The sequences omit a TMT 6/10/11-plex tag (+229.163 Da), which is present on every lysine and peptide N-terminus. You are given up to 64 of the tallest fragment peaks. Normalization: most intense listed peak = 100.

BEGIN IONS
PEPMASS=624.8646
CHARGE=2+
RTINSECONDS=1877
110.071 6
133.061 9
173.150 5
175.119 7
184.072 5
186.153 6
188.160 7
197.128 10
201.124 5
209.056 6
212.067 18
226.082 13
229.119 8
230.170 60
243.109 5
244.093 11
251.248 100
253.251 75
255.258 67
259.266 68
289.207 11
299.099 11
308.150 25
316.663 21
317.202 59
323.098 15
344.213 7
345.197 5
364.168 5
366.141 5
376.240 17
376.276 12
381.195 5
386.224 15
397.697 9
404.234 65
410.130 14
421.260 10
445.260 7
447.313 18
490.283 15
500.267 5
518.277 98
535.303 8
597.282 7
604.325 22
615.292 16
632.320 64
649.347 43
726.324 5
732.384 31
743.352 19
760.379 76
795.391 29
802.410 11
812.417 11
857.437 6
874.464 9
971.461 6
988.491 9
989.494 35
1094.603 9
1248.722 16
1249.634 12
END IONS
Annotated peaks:
376.276	y1
447.313	y2
344.213	b1
445.260	b2
802.410	b5
1248.722	precursor
230.170	tag ion
Candidate peptides:
* NTLEN[Deamidated]AK, 0.25
* SQEDLAK, 0.05
* other, 0.70
Precursor neutral mass: 1247.715 Da

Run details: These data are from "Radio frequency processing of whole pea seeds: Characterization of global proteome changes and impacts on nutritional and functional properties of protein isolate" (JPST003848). The biological material was derived from Lathyrus oleraceus subsp. oleraceus. Conditions of this sample: material: seed protein isolate. Peptides were generated by digestion with trypsin. For these measurements the instrument was Q Exactive.